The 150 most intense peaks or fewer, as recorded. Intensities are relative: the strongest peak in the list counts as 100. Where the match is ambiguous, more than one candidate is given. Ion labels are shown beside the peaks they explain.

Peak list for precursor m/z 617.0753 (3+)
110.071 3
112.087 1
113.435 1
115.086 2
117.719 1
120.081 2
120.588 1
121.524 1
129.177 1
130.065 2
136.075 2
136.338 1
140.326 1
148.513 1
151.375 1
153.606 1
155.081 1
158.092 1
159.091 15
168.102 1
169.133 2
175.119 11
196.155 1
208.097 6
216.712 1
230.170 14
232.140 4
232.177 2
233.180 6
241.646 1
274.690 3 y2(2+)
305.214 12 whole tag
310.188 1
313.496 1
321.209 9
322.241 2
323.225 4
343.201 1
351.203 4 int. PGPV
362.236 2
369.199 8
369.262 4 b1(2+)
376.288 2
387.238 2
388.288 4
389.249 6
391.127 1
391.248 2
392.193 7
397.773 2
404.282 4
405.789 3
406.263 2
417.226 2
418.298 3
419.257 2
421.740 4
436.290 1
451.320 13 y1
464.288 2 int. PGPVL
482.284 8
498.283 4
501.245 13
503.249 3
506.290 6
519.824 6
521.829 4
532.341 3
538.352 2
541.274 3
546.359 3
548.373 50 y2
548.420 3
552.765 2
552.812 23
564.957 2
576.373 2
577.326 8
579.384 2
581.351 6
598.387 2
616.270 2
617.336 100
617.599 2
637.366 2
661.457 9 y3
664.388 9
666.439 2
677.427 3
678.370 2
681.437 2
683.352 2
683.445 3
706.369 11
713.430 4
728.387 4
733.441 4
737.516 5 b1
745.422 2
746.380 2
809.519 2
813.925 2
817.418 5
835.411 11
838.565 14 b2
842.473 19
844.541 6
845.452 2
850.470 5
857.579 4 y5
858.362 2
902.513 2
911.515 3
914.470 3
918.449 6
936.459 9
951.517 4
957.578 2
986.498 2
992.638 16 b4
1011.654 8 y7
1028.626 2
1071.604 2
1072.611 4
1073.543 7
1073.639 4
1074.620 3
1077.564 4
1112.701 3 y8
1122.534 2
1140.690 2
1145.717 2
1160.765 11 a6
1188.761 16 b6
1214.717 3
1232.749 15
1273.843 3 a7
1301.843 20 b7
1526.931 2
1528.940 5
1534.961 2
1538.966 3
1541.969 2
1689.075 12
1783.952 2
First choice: (tmtpro)-K(tmtpro)TPGPVLPK(tmtpro) (prob. 98%)
Chemical formula: C68[13C]21H152N14[15N]6O20 | Intensity explained: 25% | Bond coverage: 6 of 8 | From protein: Double-stranded RNA-specific editase 1 (Adarb1, Q91ZS8) | Position in protein: 72-80 | Organism: Mus musculus | Precursor neutral mass: 1848.204 Da

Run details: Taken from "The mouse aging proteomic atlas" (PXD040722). The specimen is from Mus musculus. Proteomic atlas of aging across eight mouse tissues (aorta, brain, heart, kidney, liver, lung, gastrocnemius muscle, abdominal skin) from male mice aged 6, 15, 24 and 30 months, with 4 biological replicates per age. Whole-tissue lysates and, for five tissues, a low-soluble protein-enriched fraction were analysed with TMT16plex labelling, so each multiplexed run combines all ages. Sample conditions: strain: C57BL/6J; genotype: wild type; mixed in run: ages 6, 15, 24 and 30 months. The sample was digested using trypsin. The instrument in this experiment was Orbitrap Fusion Lumos.